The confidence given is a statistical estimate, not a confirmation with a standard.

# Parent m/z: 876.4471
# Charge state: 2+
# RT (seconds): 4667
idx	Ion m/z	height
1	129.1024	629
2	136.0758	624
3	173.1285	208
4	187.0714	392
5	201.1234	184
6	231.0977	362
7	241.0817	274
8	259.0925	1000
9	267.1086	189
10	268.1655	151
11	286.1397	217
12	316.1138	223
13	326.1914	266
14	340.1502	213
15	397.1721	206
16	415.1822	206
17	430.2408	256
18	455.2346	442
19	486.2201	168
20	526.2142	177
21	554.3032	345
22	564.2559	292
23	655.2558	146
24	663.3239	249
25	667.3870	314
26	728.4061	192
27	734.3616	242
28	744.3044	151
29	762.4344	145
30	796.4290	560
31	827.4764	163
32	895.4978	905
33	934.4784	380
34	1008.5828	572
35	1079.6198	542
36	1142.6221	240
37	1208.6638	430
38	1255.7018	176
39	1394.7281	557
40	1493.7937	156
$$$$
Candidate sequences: {"EEVGEEAIVELVENGK[Label:13C(6)15N(2)]": "99%"}
Chemical formula: C68[13C]6H122N16[15N]2O30 | Explained intensity: 66% | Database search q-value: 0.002 | Measured neutral mass: 1750.880 Da | Stretches of unproven order: N14-K16
Fragment annotation: 259.09 b2, 895.50 y8, 1008.58 y9, 796.43 y7, 1394.73 y13, 1079.62 y10, 455.23 y4, 1208.66 y11, 187.07 int(GE), 231.10 a2, 554.30 y5, 667.39 y6, 241.08 b2-H2O, 326.19 y3, 316.11 int(GEE), 286.14 int(EVG), 340.15 b3-H2O, 397.17 b4-H2O, 415.18 b4, 526.21 b5-H2O, 1493.79 y14, 744.30 b7, 655.26 b6-H2O

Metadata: Cleaved with trypsin. The spectra come from Q Exactive HF, and fragmentation was by HCD.